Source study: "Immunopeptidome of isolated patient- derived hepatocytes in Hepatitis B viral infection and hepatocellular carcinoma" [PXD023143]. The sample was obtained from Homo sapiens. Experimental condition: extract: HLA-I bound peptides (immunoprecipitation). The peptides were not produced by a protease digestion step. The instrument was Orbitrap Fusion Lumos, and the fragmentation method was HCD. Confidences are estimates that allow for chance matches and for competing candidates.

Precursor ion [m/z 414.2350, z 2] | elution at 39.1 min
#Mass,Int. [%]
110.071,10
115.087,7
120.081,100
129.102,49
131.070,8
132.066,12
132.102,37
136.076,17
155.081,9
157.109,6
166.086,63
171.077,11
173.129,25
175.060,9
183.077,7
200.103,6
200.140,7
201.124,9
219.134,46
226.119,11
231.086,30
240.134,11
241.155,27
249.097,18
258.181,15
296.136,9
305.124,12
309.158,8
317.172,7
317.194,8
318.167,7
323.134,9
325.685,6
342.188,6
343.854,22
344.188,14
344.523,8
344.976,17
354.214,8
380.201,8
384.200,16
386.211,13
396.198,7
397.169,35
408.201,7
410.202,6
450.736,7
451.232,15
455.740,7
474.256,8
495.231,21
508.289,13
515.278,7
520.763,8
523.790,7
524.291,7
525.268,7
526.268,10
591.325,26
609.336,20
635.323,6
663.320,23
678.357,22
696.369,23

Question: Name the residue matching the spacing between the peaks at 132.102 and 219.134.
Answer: With a residue mass of 87.032, serine (S) matches the gap of 87.032.

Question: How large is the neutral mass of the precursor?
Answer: 826.455 Da [(m/z − 1.00728) × 2].

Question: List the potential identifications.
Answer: KAGPPGTSL 99%

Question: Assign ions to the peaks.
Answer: 132.102 -> y1+; 200.140 -> b2+; 201.124 -> y2-H2O+; 219.134 -> y2+; 226.119 -> internal AGP; 240.134 -> b3-NH3+; 309.158 -> internal GPPG; 354.214 -> b4+; 474.256 -> y5+; 508.289 -> b6+; 591.325 -> b7-H2O+; 609.336 -> b7+; 678.357 -> b8-H2O+; 696.369 -> b8+

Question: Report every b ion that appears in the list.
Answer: b2, b4, b6, b7 and b8.

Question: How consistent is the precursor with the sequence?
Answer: By calculation the m/z is 414.2347, which means an error of +0.7 ppm.

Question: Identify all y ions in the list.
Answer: y1, y2 and y5.